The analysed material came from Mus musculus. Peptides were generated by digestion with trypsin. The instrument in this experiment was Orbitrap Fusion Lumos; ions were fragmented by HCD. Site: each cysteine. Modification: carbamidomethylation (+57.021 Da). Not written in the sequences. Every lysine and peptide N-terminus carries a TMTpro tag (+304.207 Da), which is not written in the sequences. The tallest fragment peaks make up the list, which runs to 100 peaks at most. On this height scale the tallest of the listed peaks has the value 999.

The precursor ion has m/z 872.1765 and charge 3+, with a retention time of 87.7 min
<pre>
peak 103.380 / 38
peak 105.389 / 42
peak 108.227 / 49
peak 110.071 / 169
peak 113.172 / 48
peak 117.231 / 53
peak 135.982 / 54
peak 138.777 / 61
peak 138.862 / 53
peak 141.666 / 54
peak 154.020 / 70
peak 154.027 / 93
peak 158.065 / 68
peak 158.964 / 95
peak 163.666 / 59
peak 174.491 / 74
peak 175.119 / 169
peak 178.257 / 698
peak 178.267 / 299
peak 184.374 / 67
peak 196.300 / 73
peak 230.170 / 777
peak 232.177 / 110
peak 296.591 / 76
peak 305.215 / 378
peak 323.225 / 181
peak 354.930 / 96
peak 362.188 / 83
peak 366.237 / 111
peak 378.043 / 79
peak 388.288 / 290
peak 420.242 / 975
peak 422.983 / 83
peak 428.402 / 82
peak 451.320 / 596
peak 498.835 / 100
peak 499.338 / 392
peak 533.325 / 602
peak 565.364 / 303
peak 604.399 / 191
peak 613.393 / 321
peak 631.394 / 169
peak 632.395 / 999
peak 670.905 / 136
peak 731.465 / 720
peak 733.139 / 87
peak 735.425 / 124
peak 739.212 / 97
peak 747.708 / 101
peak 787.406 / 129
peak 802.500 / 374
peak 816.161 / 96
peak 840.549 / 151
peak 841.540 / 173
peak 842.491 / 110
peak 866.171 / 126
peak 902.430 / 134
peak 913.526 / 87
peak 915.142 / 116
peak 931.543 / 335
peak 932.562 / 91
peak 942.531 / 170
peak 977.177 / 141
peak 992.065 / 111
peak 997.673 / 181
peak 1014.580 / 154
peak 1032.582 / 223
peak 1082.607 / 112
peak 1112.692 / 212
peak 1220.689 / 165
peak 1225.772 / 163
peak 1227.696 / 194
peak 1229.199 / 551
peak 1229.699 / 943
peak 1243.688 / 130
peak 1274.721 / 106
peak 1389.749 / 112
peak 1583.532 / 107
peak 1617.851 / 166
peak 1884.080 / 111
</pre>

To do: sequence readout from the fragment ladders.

Charge 3+ and m/z 872.1765 put the neutral mass of the precursor at 2613.508 Da.

Series: y; read from: C-terminus; start: water plus a proton (19.018):
y1 451.320: +432.302 = K(+304.21)
y2 565.364: +114.044 = N
y3 997.673: +432.309 = K(+304.21)
y4 1112.692: +115.019 = D
y5 1225.772: +113.080 = L/I
Beyond the last y ion, up to the whole peptide (MH+): 1388.74 = residues left unassigned

Reading the b ions from the N-terminus, with a proton (1.007) as the start:
b1 420.242: +419.235 = D with the terminal +304.21
b2 533.325: +113.083 = L/I
b3 632.395: +99.070 = V
b4 731.465: +99.070 = V
b5 802.500: +71.035 = A
b6 931.543: +129.043 = E
b7 1032.582: +101.039 = T
b9 1274.721: +242.139 = maybe E + L/I; order not shown
b10 1389.749: +115.028 = D
b12 1617.851: +228.102 = maybe D + L/I, or E + V, or M + P, or N + N; order not shown
Final b -> MH+ less water: 978.65 = residues left unassigned

Putting the steps together: DLVVAET[gap 242.139]DLDKNK. This is not a full sequence. L is written for L/I.

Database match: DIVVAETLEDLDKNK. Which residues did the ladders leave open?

The gap of 242.139 is LE, calculated 242.127.
The peptide's calculated mass is 2613.505 Da.

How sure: 0.99
Assignments: 305.215 [whole tag]; 420.242 [b1+]; 451.320 [y1+]; 499.338 [y3++]; 533.325 [b2+]; 565.364 [y2+]; 604.399 [a3+]; 613.393 [y5++]; 632.395 [b3+]; 670.905 [y6++]; 731.465 [b4+]; 735.425 [y7++]; 802.500 [b5+]; 842.491 [y9++]; 866.171 [p-H2O+++]; 913.526 [b6-H2O+]; 931.543 [b6+]; 942.531 [y11++]; 992.065 [y12++]; 997.673 [y3+]; 1014.580 [b7-H2O+]; 1032.582 [b7+]; 1082.607 [b14++]; 1112.692 [y4+]; 1225.772 [y5+]; 1274.721 [b9+]; 1389.749 [b10+]; 1617.851 [b12+]; 1884.080 [y11+]